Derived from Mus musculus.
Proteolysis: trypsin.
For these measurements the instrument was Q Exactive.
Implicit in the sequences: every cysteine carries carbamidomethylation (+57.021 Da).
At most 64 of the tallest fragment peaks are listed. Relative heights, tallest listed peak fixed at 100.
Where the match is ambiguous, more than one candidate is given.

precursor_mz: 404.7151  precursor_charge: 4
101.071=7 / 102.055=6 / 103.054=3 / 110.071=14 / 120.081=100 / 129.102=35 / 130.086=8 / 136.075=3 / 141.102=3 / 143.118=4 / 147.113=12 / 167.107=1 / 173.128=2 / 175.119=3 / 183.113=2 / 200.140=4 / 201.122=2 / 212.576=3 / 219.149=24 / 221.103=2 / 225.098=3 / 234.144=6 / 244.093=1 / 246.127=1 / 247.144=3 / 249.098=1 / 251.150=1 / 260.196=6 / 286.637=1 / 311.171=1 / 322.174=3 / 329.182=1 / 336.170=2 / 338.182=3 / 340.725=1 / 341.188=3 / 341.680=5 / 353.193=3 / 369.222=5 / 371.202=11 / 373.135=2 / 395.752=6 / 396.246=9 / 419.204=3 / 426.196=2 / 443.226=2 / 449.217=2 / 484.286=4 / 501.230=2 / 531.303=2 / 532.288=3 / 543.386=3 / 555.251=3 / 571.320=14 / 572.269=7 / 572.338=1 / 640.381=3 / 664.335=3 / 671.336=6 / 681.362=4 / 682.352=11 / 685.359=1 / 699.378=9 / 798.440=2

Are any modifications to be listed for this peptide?
No.

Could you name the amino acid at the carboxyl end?
Lysine (K)

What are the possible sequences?
FVAKENEVQSLHSK
How sure: confident

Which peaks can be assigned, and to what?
[(101.071, "Imm-Q"), (102.055, "Imm-E"), (110.071, "Imm-H"), (120.081, "Imm-F"), (129.102, "y1-H2O"), (130.086, "y1-NH3"), (147.113, "y1"), (173.128, "internal SL-CO"), (183.113, "internal SL-H2O"), (200.140, "internal AK"), (201.122, "internal SL"), (219.149, "a2"), (225.098, "internal HS"), (234.144, "y2"), (244.093, "internal EN"), (247.144, "b2"), (251.150, "internal LH"), (311.171, "internal AKE-H2O"), (329.182, "internal AKE"), (338.182, "internal SLH"), (341.188, "y6-H2O++"), (341.680, "y6-NH3++"), (353.193, "y3-H2O"), (371.202, "y3"), (373.135, "internal ENE"), (443.226, "internal AKEN"), (484.286, "y4"), (501.230, "internal KENE"), (571.320, "y5"), (681.362, "y6-H2O"), (682.352, "y6-NH3"), (685.359, "y12++"), (699.378, "y6"), (798.440, "y7")]

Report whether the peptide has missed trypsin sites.
Missed sites: 1, after K4.

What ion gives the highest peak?
The peak at m/z 120.081 is assigned to Imm-F, which represents the immonium ion of phenylalanine.